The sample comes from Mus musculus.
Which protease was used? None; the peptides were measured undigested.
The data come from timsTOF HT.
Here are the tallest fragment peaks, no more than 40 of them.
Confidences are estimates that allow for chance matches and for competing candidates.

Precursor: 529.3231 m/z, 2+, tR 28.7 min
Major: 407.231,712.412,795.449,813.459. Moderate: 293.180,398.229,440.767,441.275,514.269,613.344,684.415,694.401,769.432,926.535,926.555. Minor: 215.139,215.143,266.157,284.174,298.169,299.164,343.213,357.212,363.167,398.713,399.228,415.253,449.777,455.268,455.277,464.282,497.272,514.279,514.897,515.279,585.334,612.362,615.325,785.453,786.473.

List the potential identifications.
TGARQVVTLL [near certain, 99%]

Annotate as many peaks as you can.
514.269: b5
613.344: b6
712.412: b7
813.459: b8
407.231: b8²⁺
926.535: b9
441.275: y8-H2O²⁺
298.169: b6-H2O²⁺
694.401: b7-H2O
795.449: b8-H2O
398.229: b8-H2O²⁺
398.713: b8-NH3²⁺
455.268: b9-NH3²⁺
684.415: a7
215.139: internal TL

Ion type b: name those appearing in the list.
b5, b6, b7, b8 and b9.

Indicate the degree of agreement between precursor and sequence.
We calculate m/z 529.3218, so the error is +2.4 ppm.

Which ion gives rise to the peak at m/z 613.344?
For m/z 613.344, the assignment is b6: the first 6 residues (TGARQV), charge 1+.

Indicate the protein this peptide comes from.
3-ketoacyl-CoA thiolase A, peroxisomal (Acaa1a, Q921H8), residues 382 to 391 (other genes whose proteins hold it: 1).